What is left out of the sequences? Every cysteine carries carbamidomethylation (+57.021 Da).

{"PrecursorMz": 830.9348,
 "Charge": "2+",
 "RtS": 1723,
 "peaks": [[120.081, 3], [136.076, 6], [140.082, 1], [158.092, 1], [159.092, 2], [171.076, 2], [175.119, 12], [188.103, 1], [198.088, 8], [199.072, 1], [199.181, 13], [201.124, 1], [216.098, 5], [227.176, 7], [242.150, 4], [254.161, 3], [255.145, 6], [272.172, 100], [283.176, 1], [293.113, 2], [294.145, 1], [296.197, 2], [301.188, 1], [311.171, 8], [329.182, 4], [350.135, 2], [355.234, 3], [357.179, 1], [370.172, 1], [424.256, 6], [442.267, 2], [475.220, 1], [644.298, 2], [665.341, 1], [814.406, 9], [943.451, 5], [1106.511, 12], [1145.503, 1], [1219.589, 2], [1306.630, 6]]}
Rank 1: LLQSIYEGLQEDPR
Probability correct: 0.99
Mods: none; Theoretical neutral mass: 1659.8468 Da; Precursor mass error: +5.0 ppm; Matched intensity: 92%; Bond coverage: 9 of 13; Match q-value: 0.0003; Precursor neutral mass: 1659.855 Da; Residues the ladder does not order: G8-L9, Q10-D12
Assignments:
| m/z | ion |
|---|---|
| 136.076 | imm(Y) |
| 158.092 | y1-17 |
| 175.119 | y1 |
| 188.103 | QS-28 internal |
| 198.088 | QS-18 internal |
| 199.181 | a2 |
| 201.124 | SI internal |
| 216.098 | QS internal |
| 227.176 | b2 |
| 242.150 | LQ internal |
| 254.161 | y2-18 |
| 255.145 | y2-17 |
| 272.172 | y2 |
| 293.113 | YE internal |
| 311.171 | LQS-18 internal |
| 329.182 | LQS internal |
| 350.135 | YEG internal |
| 355.234 | b3 |
| 370.172 | y3-17 |
| 424.256 | b4-18 |
| 442.267 | b4 |
| 644.298 | y5 |
| 814.406 | y7 |
| 943.451 | y8 |
| 1106.511 | y9 |
| 1219.589 | y10 |
| 1306.630 | y11 |

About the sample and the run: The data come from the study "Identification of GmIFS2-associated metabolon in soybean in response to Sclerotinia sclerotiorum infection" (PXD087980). Sample from Glycine max. Conditions of this sample: strain: Williams 82; material: stem; genotype: GmIFS2-YFP transgenic; treatment: Sclerotinia sclerotiorum infection; extract: anti-GFP co-immunoprecipitation. Digestion enzyme: trypsin. Measurements were performed with Q Exactive as the instrument.